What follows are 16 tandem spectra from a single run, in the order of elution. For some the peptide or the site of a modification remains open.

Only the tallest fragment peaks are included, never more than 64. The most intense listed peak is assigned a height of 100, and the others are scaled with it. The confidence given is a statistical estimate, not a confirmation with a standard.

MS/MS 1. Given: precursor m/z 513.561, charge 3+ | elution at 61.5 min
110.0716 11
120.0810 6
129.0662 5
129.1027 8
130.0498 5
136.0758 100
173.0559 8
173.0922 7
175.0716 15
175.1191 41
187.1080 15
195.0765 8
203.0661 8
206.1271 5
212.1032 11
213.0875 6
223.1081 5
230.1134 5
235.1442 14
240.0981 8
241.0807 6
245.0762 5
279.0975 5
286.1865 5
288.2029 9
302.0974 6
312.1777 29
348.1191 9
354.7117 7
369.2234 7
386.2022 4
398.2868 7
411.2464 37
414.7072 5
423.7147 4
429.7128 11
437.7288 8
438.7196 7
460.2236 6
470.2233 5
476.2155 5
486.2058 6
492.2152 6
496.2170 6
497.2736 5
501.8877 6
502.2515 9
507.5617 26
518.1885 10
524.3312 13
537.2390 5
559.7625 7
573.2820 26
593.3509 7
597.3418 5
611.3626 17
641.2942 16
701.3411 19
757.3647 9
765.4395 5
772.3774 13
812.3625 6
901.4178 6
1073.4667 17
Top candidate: QEYDEAGPSIVHR, carrying a potassium ion in place of a proton (+37.956 Da) at an undetermined site 0.90
Observed mass: 1537.661 Da
Labelled peaks:
- 110.0716: immonium H
- 129.0662: AG internal
- 136.0758: immonium Y
- 175.1191: y1
- 206.1271: y3^2+
- 230.1134: a2
- 240.0981: b2-H2O
- 241.0807: b2-NH3
- 312.1777: y2
- 354.7117: y6^2+
- 411.2464: y3
- 507.5617: p-H2O^3+
- 524.3312: y4
- 593.3509: y5-H2O
- 611.3626: y5
- 765.4395: y7

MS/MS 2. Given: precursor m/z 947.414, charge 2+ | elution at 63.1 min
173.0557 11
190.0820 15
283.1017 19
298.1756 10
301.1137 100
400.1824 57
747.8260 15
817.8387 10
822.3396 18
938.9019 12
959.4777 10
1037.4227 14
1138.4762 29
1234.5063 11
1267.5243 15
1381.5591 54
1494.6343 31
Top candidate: DGQVINETSQHHD(+57.02)DLE 0.15; or DGQVINETSQH(+57.02)HDDLE 0.15; or DGQVINETSQHH(+57.02)DDLE 0.15; or DGQVINETSQHHDD(+57.02)LE 0.15
The doubt is over which residue is modified.
Observed mass: 1892.813 Da
Labelled peaks (first sequence):
- 173.0557: b2
- 283.1017: b3-H2O
- 301.1137: b3
- 400.1824: b4
- 747.8260: y12^2+
- 822.3396: y6
- 938.9019: p-NH3^2+
- 1037.4227: y8
- 1138.4762: y9
- 1267.5243: y10
- 1381.5591: y11
- 1494.6343: y12

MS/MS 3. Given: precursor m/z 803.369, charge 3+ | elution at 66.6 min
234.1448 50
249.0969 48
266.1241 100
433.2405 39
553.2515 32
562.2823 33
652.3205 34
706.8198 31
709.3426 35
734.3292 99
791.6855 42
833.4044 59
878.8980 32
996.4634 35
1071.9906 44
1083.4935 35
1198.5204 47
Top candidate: HQGVMVGMGQK(+57.02)DSYVGDEAQSK 0.55; or HQGVMVGM(+57.02)GQKDSYVGDEAQSK 0.15
The doubt is over which residue is modified.
Observed mass: 2407.085 Da
Labelled peaks (first sequence):
- 234.1448: y2
- 249.0969: b2-NH3
- 266.1241: b2
- 433.2405: y4
- 553.2515: b5
- 562.2823: y5
- 652.3205: b6
- 706.8198: b13^2+
- 709.3426: b7
- 734.3292: y7
- 833.4044: y8
- 878.8980: y16^2+
- 996.4634: y9
- 1071.9906: y20^2+
- 1083.4935: y10
- 1198.5204: y11

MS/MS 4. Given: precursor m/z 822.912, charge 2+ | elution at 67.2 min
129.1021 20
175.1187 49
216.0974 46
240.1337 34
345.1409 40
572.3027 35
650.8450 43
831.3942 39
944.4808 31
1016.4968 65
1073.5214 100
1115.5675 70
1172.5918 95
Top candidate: TNEKVELQELND(+57.02)R 0.40; or TNEKVELQE(+57.02)LNDR 0.30
The doubt is over which residue is modified.
Observed mass: 1643.809 Da
Labelled peaks (first sequence):
- 175.1187: y1
- 216.0974: b2
- 345.1409: b3
- 572.3027: b5
- 650.8450: y10^2+
- 831.3942: y6
- 944.4808: y7
- 1073.5214: y8
- 1172.5918: y9

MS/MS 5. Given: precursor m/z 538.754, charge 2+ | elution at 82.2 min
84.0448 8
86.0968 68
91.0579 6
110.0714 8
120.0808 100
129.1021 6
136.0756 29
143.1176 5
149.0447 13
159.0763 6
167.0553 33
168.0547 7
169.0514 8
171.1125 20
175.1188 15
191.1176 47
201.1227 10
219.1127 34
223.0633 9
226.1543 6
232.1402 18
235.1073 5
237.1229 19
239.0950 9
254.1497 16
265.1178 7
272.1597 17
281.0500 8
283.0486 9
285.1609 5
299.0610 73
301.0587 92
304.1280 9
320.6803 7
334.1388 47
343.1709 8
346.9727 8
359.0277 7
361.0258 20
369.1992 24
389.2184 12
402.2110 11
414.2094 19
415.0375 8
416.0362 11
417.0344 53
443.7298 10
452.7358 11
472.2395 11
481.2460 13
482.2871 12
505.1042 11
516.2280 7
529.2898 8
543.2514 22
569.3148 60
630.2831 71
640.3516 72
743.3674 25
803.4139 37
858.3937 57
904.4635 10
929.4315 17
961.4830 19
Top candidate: FADLSEAAN(-17.03)R 0.70
Observed mass: 1075.493 Da
Labelled peaks:
- 84.0448: immonium E-H2O
- 86.0968: immonium L/I
- 120.0808: immonium F
- 175.1188: y1
- 191.1176: a2
- 219.1127: b2
- 334.1388: b3
- 343.1709: y3
- 414.2094: y4
- 543.2514: y5
- 630.2831: y6
- 743.3674: y7
- 858.3937: y8
- 929.4315: y9

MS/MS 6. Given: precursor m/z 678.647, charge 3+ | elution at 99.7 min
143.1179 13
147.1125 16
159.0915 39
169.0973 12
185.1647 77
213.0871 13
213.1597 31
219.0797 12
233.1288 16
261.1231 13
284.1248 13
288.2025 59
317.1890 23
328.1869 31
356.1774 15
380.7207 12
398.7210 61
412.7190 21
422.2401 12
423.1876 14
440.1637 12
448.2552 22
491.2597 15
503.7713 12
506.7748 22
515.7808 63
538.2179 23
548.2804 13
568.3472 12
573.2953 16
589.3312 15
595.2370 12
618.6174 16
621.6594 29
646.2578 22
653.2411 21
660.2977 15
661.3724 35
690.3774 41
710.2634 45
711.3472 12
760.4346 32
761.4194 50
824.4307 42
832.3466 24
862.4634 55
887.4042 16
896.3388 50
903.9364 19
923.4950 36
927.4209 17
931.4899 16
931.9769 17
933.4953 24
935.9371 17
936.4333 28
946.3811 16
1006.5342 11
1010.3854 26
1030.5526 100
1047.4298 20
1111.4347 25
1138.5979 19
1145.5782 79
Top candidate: YPIEHGIITNWD(+57.02)DM(+15.99)EK 0.40; or YPIEHGIITNWDD(+57.02)M(+15.99)EK 0.30
The doubt is over which residue is modified.
Observed mass: 2032.919 Da
Labelled peaks (first sequence):
- 147.1125: y1
- 159.0915: immonium W
- 233.1288: a2
- 261.1231: b2
- 423.1876: y3
- 440.1637: y6-NH3^2+
- 503.7713: b9-H2O^2+
- 538.2179: y4
- 660.2977: y10-H2O^2+
- 710.2634: y5
- 832.3466: y6-CH4SO
- 887.4042: y14^2+
- 896.3388: y6
- 903.9364: y15-CH4SO^2+
- 923.4950: b8
- 927.4209: y15-NH3^2+
- 935.9371: y15^2+
- 936.4333: y15^2+ isotope
- 946.3811: y7-CH4SO
- 1006.5342: b9-H2O
- 1010.3854: y7
- 1047.4298: y8-CH4SO
- 1111.4347: y8
- 1138.5979: b10

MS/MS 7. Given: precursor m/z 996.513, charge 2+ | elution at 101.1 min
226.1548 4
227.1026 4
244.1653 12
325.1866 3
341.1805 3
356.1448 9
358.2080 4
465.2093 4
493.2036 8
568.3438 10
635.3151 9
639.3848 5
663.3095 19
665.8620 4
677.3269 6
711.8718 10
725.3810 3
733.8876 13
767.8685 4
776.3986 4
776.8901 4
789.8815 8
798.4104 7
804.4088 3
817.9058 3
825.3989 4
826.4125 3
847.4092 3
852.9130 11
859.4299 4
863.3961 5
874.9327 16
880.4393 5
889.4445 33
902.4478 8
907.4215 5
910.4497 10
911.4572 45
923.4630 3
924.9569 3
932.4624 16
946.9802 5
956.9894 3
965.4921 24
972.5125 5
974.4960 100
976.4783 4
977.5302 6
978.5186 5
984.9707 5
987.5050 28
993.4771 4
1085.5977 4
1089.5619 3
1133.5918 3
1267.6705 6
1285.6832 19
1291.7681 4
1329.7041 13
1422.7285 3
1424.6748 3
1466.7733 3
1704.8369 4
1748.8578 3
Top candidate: VAPEEHPVLLTEAPLNPK with a potassium ion in place of a proton (+37.956 Da) (unlocalised) 0.90
Observed mass: 1991.011 Da
Labelled peaks:
- 226.1548: y2-H2O
- 244.1653: y2
- 325.1866: PLN internal
- 341.1805: y3-NH3
- 356.1448: PEE internal
- 358.2080: y3
- 493.2036: PEEH internal
- 568.3438: y5
- 635.3151: a6
- 639.3848: y6
- 663.3095: b6
- 677.3269: b12^2+
- 725.3810: y13-NH3^2+
- 733.8876: y13^2+
- 798.4104: y14^2+
- 817.9058: b15^2+
- 859.4299: b8
- 874.9327: b16^2+
- 902.4478: y16-H2O^2+
- 907.4215: y8
- 911.4572: y16^2+
- 923.4630: b17^2+
- 946.9802: y17^2+
- 972.5125: b9
- 987.5050: p-H2O^2+
- 1085.5977: b10
- 1133.5918: y10
- 1329.7041: y12
- 1424.6748: b13
- 1466.7733: y13
- 1748.8578: b16

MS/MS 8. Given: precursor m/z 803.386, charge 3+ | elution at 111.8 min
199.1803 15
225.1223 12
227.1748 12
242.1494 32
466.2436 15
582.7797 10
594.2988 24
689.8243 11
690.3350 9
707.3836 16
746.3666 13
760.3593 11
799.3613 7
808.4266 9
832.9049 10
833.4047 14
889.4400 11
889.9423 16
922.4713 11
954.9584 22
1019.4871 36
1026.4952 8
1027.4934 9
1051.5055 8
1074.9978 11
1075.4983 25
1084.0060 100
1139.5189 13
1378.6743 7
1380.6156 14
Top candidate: unassigned
Observed mass: 2407.136 Da

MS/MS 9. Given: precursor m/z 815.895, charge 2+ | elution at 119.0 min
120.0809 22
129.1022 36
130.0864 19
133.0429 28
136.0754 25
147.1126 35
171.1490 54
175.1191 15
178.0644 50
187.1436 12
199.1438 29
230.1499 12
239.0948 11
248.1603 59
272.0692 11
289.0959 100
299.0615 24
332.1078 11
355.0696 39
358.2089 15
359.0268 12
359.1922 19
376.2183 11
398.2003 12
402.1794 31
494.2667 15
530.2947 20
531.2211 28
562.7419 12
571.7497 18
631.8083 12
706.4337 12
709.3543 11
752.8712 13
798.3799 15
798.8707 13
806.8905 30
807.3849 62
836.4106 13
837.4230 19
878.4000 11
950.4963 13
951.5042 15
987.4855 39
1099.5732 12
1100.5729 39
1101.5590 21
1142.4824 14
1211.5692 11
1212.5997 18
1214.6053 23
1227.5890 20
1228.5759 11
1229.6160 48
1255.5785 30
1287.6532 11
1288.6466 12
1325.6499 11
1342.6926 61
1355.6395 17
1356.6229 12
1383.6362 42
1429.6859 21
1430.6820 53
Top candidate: unknown
Observed mass: 1629.775 Da

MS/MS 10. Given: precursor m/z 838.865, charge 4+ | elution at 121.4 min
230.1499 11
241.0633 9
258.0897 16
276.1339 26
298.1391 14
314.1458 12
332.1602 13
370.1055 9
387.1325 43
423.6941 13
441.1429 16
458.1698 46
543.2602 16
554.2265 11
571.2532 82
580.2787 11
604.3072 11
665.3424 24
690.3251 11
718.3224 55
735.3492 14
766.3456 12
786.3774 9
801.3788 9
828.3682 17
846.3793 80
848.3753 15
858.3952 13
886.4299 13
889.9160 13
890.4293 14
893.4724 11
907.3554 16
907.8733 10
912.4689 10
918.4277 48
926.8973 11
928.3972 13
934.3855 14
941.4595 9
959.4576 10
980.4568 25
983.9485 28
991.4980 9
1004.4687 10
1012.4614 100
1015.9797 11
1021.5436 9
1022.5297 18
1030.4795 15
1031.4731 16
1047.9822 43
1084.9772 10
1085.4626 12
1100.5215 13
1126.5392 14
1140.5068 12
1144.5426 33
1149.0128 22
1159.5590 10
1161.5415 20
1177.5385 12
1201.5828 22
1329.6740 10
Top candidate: none found
Observed mass: 3351.431 Da

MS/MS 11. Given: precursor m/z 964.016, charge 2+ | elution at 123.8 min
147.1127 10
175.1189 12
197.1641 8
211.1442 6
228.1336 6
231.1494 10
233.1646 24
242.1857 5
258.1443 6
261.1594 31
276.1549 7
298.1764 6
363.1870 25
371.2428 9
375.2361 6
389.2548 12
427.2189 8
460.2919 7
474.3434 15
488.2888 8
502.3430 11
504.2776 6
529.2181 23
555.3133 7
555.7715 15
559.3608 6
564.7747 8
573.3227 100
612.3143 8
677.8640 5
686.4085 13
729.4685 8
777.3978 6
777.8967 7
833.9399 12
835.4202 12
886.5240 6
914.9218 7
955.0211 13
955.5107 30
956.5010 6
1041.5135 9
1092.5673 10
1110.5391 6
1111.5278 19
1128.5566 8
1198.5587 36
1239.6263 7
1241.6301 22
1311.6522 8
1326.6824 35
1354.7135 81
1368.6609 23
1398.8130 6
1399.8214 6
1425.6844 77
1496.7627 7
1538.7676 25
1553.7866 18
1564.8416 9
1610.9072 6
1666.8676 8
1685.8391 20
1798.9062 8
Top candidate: not identified
Observed mass: 1926.017 Da

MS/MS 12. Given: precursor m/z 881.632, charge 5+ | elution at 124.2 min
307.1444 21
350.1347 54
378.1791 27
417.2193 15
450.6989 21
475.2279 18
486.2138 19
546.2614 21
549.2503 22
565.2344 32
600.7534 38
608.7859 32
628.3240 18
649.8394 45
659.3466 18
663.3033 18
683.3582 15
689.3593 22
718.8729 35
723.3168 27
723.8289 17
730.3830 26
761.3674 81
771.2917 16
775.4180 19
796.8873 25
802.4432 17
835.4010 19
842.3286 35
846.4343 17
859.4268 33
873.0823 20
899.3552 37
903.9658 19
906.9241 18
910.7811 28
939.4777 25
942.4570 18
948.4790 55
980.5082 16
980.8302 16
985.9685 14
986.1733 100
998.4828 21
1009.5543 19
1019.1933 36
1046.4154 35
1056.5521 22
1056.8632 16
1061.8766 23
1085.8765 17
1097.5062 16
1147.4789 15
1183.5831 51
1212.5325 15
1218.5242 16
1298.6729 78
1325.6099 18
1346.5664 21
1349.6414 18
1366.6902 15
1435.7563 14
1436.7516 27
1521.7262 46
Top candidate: NDPPM(+15.99)EAAGFTAQVIILNHPGQISAGYAPVLDC(+57.02)HTAHIAC(+57.02)K selected as M+3 0.90
Chemical formula: C192H298N54O59S3
Theoretical neutral mass: 4400.1140 Da
Cleavages seen: 23 of 40
Observed mass: 4403.124 Da (M+3 peak)
Stretches of unproven order: N1-A7, N18-H19, P20-I23, G26-Y27, P29-V30, C33-A36, H37-I38, C40-K41
Labelled peaks:
- 307.1444: y2
- 378.1791: y3
- 549.2503: y9^2+
- 628.3240: y5
- 663.3033: y11^2+
- 761.3674: y13^2+
- 771.2917: b7
- 796.8873: y14^2+
- 842.3286: b8
- 873.0823: y24^3+
- 899.3552: b9
- 906.9241: y16^2+
- 910.7811: y25^3+
- 942.4570: y17^2+
- 948.4790: y26^3+
- 985.9685: y18^2+
- 986.1733: y27^3+
- 1019.1933: y28^3+
- 1046.4154: b10
- 1061.8766: y29^3+
- 1097.5062: y9
- 1147.4789: b11
- 1183.5831: y22^2+
- 1212.5325: y10
- 1218.5242: b12
- 1325.6099: y11
- 1346.5664: b13
- 1521.7262: y13

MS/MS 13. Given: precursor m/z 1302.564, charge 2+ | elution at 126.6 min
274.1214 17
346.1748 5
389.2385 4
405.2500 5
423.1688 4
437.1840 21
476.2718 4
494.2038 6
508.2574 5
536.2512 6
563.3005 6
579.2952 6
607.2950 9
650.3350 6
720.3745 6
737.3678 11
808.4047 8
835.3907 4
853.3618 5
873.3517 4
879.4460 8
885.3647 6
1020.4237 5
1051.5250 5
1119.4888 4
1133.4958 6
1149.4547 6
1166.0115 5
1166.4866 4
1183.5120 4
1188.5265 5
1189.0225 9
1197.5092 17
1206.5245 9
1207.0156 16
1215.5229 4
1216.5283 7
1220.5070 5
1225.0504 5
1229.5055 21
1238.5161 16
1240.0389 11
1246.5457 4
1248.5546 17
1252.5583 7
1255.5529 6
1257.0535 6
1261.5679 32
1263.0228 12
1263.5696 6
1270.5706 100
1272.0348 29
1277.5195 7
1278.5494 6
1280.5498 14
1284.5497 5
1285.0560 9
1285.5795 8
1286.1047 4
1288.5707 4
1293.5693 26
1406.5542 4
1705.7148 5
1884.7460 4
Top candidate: LC(+57.02)YVALDFEQEM(+15.99)ATAASSSSLEK with a potassium ion in place of a proton (+37.956 Da) (unlocalised) 0.90
Observed mass: 2603.113 Da
Labelled peaks:
- 274.1214: b2
- 389.2385: y3
- 423.1688: C(+57.02)YV internal
- 437.1840: b3
- 476.2718: y4
- 494.2038: C(+57.02)YVA internal
- 508.2574: a4
- 536.2512: b4
- 563.3005: y5
- 579.2952: a5
- 607.2950: b5
- 650.3350: y6
- 720.3745: b6
- 737.3678: y7
- 808.4047: y8
- 873.3517: b7
- 879.4460: y9
- 1020.4237: b8
- 1051.5250: y11
- 1149.4547: b9
- 1166.0115: y21^2+
- 1270.5706: p-CH4SO^2+
- 1277.5195: b10
- 1293.5693: p-H2O^2+
- 1406.5542: b11
- 1884.7460: y17

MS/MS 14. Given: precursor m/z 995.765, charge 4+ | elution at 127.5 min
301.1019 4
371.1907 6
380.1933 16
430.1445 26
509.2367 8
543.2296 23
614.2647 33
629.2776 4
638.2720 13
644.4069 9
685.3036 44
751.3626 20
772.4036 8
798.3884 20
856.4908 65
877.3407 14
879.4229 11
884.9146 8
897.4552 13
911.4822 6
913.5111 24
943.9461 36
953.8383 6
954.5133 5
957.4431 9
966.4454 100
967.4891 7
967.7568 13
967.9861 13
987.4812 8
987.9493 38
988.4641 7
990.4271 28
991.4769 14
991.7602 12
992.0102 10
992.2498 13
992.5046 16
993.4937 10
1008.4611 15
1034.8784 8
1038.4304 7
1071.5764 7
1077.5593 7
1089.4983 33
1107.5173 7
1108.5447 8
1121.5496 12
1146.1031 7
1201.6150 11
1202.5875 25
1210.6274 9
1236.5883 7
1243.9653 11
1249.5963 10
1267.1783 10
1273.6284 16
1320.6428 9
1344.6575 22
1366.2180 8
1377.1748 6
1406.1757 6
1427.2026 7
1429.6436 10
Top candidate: no reliable match
Observed mass: 3979.031 Da

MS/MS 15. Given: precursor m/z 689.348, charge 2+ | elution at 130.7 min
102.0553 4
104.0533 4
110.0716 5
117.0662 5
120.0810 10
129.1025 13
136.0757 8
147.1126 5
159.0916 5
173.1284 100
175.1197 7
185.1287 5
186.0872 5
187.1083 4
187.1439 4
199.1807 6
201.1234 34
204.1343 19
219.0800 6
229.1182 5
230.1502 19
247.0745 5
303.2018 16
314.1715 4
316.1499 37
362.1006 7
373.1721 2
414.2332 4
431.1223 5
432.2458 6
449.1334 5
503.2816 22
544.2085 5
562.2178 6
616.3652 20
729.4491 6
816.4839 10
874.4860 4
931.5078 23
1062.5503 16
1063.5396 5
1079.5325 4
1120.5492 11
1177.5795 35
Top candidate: SLDMDSIIAEVK(+57.02) 0.65
Observed mass: 1376.681 Da
Labelled peaks:
- 102.0553: immonium E
- 104.0533: immonium M
- 173.1284: a2
- 185.1287: IA internal
- 187.1083: y1-NH3
- 201.1234: b2
- 204.1343: y1
- 219.0800: DM-CO internal
- 229.1182: LD internal
- 247.0745: DM internal
- 303.2018: y2
- 314.1715: IAE internal
- 316.1499: b3
- 362.1006: DMD internal
- 414.2332: y3-H2O
- 432.2458: y3
- 449.1334: DMDS internal
- 503.2816: y4
- 544.2085: b5-H2O
- 562.2178: b5
- 616.3652: y5
- 729.4491: y6
- 816.4839: y7
- 931.5078: y8
- 1062.5503: y9
- 1177.5795: y10

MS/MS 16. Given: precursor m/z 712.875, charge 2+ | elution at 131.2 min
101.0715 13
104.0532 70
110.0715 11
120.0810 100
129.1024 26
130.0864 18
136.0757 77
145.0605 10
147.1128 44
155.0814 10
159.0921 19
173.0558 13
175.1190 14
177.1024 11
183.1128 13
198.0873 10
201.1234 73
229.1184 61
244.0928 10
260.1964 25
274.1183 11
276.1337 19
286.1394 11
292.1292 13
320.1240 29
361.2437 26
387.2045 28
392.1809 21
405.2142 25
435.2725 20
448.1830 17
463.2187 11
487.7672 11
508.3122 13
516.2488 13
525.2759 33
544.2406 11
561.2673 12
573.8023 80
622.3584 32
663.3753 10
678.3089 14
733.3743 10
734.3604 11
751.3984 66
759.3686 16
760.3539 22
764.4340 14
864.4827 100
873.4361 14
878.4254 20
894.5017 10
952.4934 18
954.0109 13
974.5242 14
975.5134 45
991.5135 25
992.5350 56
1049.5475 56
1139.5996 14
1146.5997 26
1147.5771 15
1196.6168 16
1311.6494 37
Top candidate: LN(+0.98)GFQLENFTLK 0.99
Chemical formula: C66H101N15O20
Theoretical neutral mass: 1423.7347 Da
Cleavages seen: 11 of 11
Observed mass: 1423.735 Da
Stretches of unproven order: none
Labelled peaks:
- 101.0715: immonium Q
- 120.0810: immonium F
- 129.1024: y1-H2O
- 130.0864: y1-NH3
- 145.0605: N(+0.98)G-CO internal
- 147.1128: y1
- 173.0558: N(+0.98)G internal
- 201.1234: a2
- 229.1184: b2
- 244.0928: EN internal
- 260.1964: y2
- 276.1337: FQ internal
- 286.1394: b3
- 320.1240: N(+0.98)GF internal
- 361.2437: y3
- 448.1830: N(+0.98)GFQ internal
- 487.7672: y8-H2O^2+
- 508.3122: y4
- 544.2406: b5-NH3
- 561.2673: b5
- 622.3584: y5
- 751.3984: y6
- 864.4827: y7
- 974.5242: y8-H2O
- 975.5134: y8-NH3
- 992.5350: y8
- 1139.5996: y9
- 1196.6168: y10
- 1311.6494: y11

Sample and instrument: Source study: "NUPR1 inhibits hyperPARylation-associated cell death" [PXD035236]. In terms of species, the sample is from Homo sapiens. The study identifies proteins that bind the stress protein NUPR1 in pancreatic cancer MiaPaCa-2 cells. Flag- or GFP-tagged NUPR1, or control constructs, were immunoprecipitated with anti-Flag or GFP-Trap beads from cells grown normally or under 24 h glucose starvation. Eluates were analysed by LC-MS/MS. Digestion: trypsin. Recorded with HCD fragmentation (instrument: Q Exactive Plus).